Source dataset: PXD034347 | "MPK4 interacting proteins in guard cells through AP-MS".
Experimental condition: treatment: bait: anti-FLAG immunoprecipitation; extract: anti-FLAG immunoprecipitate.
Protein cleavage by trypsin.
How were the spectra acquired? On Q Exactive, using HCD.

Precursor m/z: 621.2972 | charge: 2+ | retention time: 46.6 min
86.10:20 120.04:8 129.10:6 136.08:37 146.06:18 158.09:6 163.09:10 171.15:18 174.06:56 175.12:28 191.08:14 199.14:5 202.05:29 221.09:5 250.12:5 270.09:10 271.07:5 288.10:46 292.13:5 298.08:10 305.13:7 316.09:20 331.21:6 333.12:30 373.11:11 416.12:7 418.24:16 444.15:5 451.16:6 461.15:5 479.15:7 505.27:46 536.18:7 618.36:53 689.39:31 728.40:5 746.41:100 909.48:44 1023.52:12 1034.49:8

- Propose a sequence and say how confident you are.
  {"W(+31.99)NYGALSSGVR": "90%"}

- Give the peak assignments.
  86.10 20 L/I immonium
120.04 8 unknown
129.10 6 unknown
136.08 37 Y immonium
146.06 18 unknown
158.09 6 y1-NH3
163.09 10 unknown
171.15 18 unknown
174.06 56 unknown
175.12 28 y1
191.08 14 a1
199.14 5 unknown
202.05 29 unknown
221.09 5 YG internal
250.12 5 unknown
270.09 10 unknown
271.07 5 unknown
288.10 46 unknown
292.13 5 YGA internal
298.08 10 unknown
305.13 7 a2
316.09 20 b2-NH3
331.21 6 y3
333.12 30 b2
373.11 11 unknown
416.12 7 unknown
418.24 16 y4
444.15 5 unknown
451.16 6 unknown
461.15 5 unknown
479.15 7 b3-NH3
505.27 46 y5
536.18 7 b4-NH3
618.36 53 y6
689.39 31 y7
728.40 5 unknown
746.41 100 y8
909.48 44 y9
1023.52 12 y10
1034.49 8 unknown

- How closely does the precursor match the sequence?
  The computed m/z is 621.2991; the error is therefore -3.1 ppm.

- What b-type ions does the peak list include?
  b2.

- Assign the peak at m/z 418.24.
  At m/z 418.24: y4, corresponding to the last 4 residues (SGVR), charge 1+.